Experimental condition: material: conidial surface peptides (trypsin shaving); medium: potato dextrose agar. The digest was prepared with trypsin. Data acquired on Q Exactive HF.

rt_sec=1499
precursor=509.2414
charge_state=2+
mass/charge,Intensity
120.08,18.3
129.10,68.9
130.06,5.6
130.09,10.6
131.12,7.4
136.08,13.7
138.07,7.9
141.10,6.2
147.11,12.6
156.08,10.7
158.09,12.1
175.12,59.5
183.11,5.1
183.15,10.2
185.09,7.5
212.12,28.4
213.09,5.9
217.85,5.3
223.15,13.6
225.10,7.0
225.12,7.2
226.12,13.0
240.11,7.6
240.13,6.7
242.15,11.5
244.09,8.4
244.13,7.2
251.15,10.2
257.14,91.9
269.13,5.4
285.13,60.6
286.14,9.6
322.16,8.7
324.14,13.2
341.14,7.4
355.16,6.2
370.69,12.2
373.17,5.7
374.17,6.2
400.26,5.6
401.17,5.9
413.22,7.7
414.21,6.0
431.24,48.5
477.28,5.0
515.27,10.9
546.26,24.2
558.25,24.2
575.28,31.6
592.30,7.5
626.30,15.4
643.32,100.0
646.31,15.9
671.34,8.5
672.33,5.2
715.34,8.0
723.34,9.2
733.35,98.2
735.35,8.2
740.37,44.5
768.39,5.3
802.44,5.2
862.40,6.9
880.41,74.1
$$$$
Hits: {"HFSAPSSER": "99%"}
Modified residues: none
Chemical formula: C43H64N14O15
Calculated monoisotopic mass: 1016.4676 Da
Precursor error: +0.7 ppm
Share of listed intensity explained: 43%
Cleavages seen: 5 of 8
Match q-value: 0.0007
Observed mass: 1016.468 Da
Termini: one end was not made by the enzyme
Residues whose order the peaks leave open: P5-E8
Labelled peaks: 175.12 (y1+), 575.28 (y5+), 646.31 (y6+), 733.35 (y7+), 880.41 (y8+), 285.13 (b2+), 158.09 (y1-NH3+), 374.17 (y3-NH3+), 558.25 (y5-NH3+), 715.34 (y7-H2O+), 862.40 (y8-H2O+), 257.14 (a2+), 185.09 (int PS), 401.17 (int PSSE), 120.08 (Imm-F)